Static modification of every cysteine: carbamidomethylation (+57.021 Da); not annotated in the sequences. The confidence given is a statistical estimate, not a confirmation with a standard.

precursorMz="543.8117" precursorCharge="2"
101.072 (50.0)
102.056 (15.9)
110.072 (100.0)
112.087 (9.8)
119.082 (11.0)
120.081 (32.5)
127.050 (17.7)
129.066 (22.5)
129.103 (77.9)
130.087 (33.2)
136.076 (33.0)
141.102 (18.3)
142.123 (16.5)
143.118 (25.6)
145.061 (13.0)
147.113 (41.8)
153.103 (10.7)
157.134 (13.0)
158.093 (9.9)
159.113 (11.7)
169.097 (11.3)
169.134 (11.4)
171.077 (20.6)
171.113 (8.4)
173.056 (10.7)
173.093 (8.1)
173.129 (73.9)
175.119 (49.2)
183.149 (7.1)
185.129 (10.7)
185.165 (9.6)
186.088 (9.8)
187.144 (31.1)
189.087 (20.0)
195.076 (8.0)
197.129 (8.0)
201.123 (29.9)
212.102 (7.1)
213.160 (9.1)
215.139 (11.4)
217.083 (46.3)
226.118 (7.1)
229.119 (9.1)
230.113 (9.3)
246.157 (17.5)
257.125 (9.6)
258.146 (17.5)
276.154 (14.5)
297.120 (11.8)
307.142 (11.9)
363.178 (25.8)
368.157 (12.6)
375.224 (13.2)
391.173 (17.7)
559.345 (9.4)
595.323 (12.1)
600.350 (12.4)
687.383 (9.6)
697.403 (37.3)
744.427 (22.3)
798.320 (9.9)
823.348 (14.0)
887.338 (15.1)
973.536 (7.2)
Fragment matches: 101.072 (imm(Q)), 102.056 (imm(E)), 129.103 (y1-H2O), 130.087 (y1-NH3), 147.113 (y1), 187.144 (a2), 197.129 (b2-H2O), 215.139 (b2), 258.146 (y2-H2O), 276.154 (y2), 375.224 (y3), 559.345 (y5), 744.427 (y7), 973.536 (y9)
Peptide call: ITQGQALVEK (99%)
Modified residues: none
Molecular formula: C47H83N13O16
Calculated mass: 1085.6081 Da
Share of listed intensity explained: 27%
Bonds covered: 7 of 9
From protein: GTP pyrophosphokinase (L490_3554, A0ABR4RIX5)
Order not fixed by the main ion series: G4-Q5, A6-L7

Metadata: The biological material was derived from Bordetella bronchiseptica. Recorded for this sample: material: cells; medium: Stainer-Scholte medium. The proteins were cleaved with trypsin. Spectra from Q Exactive.